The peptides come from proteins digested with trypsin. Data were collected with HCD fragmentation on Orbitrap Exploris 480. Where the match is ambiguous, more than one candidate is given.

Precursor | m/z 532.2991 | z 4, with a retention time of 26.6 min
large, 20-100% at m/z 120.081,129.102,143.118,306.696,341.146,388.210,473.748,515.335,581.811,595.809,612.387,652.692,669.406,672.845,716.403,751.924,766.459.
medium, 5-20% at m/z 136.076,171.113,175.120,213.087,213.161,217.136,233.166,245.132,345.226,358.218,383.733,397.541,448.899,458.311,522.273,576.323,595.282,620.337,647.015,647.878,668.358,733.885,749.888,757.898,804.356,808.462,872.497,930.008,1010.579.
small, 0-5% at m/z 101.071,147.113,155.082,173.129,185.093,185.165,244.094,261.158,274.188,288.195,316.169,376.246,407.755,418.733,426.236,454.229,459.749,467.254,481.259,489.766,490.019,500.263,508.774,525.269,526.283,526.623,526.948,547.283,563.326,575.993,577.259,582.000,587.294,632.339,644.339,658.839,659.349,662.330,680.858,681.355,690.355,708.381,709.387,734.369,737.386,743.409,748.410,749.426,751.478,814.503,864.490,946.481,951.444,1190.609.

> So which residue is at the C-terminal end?
R (arginine).

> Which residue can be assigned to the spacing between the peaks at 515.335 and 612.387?
Between the peaks lies a gap of 97.052, matching proline (P), for which the residue mass is 97.053.

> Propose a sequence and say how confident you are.
GLPDQIAHRQPFPGPGLAVR 99%

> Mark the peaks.
immonium Q at 101.071, immonium F at 120.081, a2 at 143.118, internal PG at 155.082, b2 at 171.113, y1 at 175.120, internal PD-CO at 185.093, internal PD at 213.087, internal DQ at 244.094, y2 at 274.188, y6^2+ at 306.696, internal PDQ at 341.146, y3 at 345.226, y8^2+ at 383.733, internal LPDQ at 454.229, y4 at 458.311, y5 at 515.335, internal PDQIA at 525.269, y16^3+ at 582.000, y6 at 612.387, y17^3+ at 620.337, y12^2+ at 647.878, y18^3+ at 652.692, internal PDQIAH at 662.330, y7 at 669.406, b12^2+ at 680.858, b12^2+ 13C at 681.355, y13^2+ at 716.403, y14-NH3^2+ at 743.409, y8-NH3 at 749.426, y14^2+ at 751.924, b14^2+ at 757.898, y8 at 766.459, y15^2+ at 808.462, y16^2+ at 872.497, y17^2+ at 930.008, y10 at 1010.579